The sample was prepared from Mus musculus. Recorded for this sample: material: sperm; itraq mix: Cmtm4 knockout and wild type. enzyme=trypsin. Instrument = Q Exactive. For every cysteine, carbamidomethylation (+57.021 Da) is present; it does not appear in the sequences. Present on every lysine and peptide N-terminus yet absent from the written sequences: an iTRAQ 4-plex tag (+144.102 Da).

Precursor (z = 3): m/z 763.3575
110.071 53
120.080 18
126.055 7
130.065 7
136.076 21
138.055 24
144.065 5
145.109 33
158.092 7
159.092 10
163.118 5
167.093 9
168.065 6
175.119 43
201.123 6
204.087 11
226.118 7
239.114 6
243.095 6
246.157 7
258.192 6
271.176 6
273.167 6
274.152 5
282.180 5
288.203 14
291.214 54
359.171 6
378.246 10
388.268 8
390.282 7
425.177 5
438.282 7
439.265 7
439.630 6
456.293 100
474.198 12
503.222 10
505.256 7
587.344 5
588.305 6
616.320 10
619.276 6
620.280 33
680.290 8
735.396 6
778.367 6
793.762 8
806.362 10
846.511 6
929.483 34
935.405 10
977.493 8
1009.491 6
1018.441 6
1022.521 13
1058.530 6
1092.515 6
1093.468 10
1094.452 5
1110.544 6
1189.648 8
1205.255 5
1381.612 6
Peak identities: [(456.29, "y4"), (110.07, "immonium H"), (175.12, "y1"), (929.48, "y8"), (145.11, "intact tag"), (620.28, "b4"), (120.08, "immonium F"), (288.20, "y2"), (474.20, "int. WETG"), (806.36, "b5"), (935.41, "b6"), (159.09, "immonium W"), (1093.47, "b8"), (680.29, "b10++"), (246.16, "b1"), (158.09, "y1-NH3"), (505.26, "b3"), (439.27, "y4-NH3"), (438.28, "y4-H2O"), (271.18, "y2-NH3"), (1018.44, "b7-H2O"), (359.17, "int. PFN"), (778.37, "a5"), (1058.53, "y9"), (282.18, "int. PAL"), (425.18, "int. ETGH")]
Interpretation: TVCDWETGHEPFNDPALR 99%
Monoisotopic mass: 2287.0450 Da
Cleavages seen: 11 of 17
Protein: Cytoplasmic FMR1-interacting protein 1 (Cyfip1, Q7TMB8)
Order not fixed by the main ion series: V2-C3, T7-G8, P11-D14, P15-A16